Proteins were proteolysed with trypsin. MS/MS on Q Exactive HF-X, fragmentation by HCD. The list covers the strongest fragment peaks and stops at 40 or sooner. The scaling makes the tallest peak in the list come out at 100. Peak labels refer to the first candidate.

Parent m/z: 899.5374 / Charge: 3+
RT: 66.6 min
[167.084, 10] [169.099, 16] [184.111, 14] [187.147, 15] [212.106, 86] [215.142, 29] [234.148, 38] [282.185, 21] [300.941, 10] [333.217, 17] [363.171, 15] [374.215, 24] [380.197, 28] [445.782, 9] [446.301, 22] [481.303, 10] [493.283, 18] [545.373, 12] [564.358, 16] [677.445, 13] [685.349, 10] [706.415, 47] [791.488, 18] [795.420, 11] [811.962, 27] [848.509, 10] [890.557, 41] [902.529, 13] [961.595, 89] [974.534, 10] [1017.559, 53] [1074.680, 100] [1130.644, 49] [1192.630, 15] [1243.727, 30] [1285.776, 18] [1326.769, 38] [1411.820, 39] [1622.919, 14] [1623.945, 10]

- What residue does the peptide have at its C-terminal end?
  Lysine (K)

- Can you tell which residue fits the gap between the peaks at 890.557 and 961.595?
  Here the gap is 71.038, a match for alanine (A) with its residue mass of 71.037.

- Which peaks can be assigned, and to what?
  169.10 internal-PA | 184.11 internal-PN-CO | 212.11 internal-PN | 215.14 y4-NH3 2+ | 234.15 y2 | 282.19 internal-ALP | 333.22 y3 | 380.20 internal-PNPA | 445.78 b8 2+ | 446.30 y4 | 481.30 b9 2+ | 493.28 internal-PNPAL | 545.37 y5 | 564.36 b5 | 677.45 b6 | 706.42 y13 2+ | 791.49 b7 | 811.96 y15 2+ | 890.56 b8 | 902.53 y8 | 961.60 b9 | 1017.56 y9 | 1074.68 b10 | 1130.64 y10 | 1243.73 y11 | 1285.78 b12 | 1411.82 y13 | 1622.92 y15

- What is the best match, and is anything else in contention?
  1. ILSHLLNVALPNPALIDEEVVLVSK - 0.99

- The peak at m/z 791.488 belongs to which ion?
  The ion observed at m/z 791.488 is b7. It represents the first 7 residues (ILSHLLN), charge 1+.